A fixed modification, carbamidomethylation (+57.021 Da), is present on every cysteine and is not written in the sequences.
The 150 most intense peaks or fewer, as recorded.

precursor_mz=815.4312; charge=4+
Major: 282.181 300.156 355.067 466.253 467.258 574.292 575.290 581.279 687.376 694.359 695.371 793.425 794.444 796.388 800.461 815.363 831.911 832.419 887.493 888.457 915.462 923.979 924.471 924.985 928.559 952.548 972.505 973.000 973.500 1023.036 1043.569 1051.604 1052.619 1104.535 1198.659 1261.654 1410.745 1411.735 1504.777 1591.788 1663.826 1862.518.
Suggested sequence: SPGSTIKPLAVYTPAIASGWSMDKLLPNTSR - near certain
Mods: none | Elemental formula: C146H236N38O44S | Backbone bonds with an ion: 15 of 30 | Taxon: Streptococcus mutans
Fragment matches: 574.292 -> y5 | 973.000 -> y18 2+ isotope | 972.505 -> y18 2+ | 888.457 -> y16 2+ | 831.911 -> y15 2+ | 1051.604 -> b11 | 687.376 -> y6 | 282.181 -> PLA internal | 973.500 -> y18 2+ 2nd isotope | 1261.654 -> y11 | 928.559 -> y8 | 952.548 -> b10 | 923.979 -> y17 2+ | 1591.788 -> y14 | 800.461 -> y7 | 832.419 -> y15 2+ isotope | 1023.036 -> y19 2+ | 796.388 -> y14 2+ | 1504.777 -> y13 | 1043.569 -> y9 | 915.462 -> y17-NH3 2+

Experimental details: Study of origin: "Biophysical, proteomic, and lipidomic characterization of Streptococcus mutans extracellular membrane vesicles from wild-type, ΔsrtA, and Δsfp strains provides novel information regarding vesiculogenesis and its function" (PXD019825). Material from Streptococcus mutans serotype C was analysed. The sample: material: cytoplasmic membrane; medium: Terleckyj defined medium; genotype: srtA deletion. The peptides come from proteins digested with trypsin. MS used: Q Exactive HF.